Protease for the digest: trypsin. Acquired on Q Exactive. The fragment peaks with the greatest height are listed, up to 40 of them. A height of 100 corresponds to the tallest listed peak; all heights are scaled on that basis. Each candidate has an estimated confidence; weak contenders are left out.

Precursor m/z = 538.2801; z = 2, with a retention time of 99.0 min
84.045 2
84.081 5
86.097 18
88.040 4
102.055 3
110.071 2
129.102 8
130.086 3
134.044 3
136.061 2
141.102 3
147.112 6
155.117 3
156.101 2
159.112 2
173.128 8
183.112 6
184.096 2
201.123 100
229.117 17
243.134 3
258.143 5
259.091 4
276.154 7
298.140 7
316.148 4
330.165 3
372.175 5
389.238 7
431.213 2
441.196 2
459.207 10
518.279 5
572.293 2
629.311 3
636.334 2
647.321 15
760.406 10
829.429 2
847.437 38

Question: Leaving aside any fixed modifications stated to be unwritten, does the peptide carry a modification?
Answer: Yes. On the peptide: deamidation on Q8.

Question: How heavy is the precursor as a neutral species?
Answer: In daltons, 1074.546, from (m/z − 1.00728) × 2.

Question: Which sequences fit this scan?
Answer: DLSLEEIQ[Deamidated]K
How sure: 0.99

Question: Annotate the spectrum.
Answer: [(84.045, "immonium E-H2O"), (84.081, "immonium K-NH3"), (86.097, "immonium L/I"), (88.040, "a1"), (102.055, "immonium E"), (129.102, "y1-H2O"), (130.086, "y1-NH3"), (147.112, "y1"), (201.123, "a2"), (229.117, "b2"), (243.134, "int. LE"), (258.143, "y2-H2O"), (259.091, "int. EE"), (276.154, "y2"), (298.140, "b3-H2O"), (316.148, "b3"), (330.165, "int. SLE"), (372.175, "int. LEE"), (389.238, "y3"), (459.207, "int. SLEE"), (518.279, "y4"), (629.311, "y5-H2O"), (647.321, "y5"), (760.406, "y6"), (829.429, "y7-H2O"), (847.437, "y7")]